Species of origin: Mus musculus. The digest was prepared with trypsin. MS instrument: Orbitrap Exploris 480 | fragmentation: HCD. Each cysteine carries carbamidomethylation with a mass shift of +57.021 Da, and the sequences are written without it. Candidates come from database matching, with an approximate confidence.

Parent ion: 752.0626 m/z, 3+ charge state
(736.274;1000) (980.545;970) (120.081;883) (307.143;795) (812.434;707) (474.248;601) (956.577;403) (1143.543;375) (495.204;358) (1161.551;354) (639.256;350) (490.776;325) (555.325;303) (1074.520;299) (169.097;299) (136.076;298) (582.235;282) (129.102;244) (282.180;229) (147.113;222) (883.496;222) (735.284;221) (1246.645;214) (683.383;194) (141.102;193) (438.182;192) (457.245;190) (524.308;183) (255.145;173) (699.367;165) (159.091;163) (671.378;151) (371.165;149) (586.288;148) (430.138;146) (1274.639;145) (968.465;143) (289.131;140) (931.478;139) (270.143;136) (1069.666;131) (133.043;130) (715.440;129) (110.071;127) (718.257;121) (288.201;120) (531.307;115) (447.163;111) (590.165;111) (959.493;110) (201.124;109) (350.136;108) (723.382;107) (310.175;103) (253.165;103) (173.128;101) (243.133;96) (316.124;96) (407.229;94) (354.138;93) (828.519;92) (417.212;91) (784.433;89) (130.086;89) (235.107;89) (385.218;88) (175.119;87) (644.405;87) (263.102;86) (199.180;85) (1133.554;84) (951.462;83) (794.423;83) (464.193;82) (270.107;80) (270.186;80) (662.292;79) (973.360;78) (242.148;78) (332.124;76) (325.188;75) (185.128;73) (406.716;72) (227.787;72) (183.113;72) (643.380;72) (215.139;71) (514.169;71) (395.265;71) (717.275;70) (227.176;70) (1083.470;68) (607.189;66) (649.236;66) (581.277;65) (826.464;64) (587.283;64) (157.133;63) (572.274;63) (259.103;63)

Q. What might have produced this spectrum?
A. LRIGDQEFDSLPALLEFYK [99%]

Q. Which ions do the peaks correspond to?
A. 120.081 imm. F | 129.102 y1-H2O | 130.086 y1-NH3 | 136.076 imm. Y | 147.113 y1 | 253.165 b2-NH3 | 282.180 int. LPA | 310.175 y2 | 332.124 int. FDS-H2O | 350.136 int. FDS | 395.265 int. LPAL | 406.716 b7++ | 457.245 y3 | 490.776 y8++ | 524.308 int. PALLE | 555.325 b5 | 572.274 b10-H2O++ | 581.277 b10++ | 586.288 y4 | 671.378 int. PALLEF | 683.383 b6 | 699.367 y5 | 784.433 a7 | 794.423 b7-H2O | 812.434 b7 | 883.496 y7 | 959.493 b8 | 980.545 y8 | 1074.520 b9 | 1133.554 a10 | 1143.543 b10-H2O | 1161.551 b10 | 1246.645 a11 | 1274.639 b11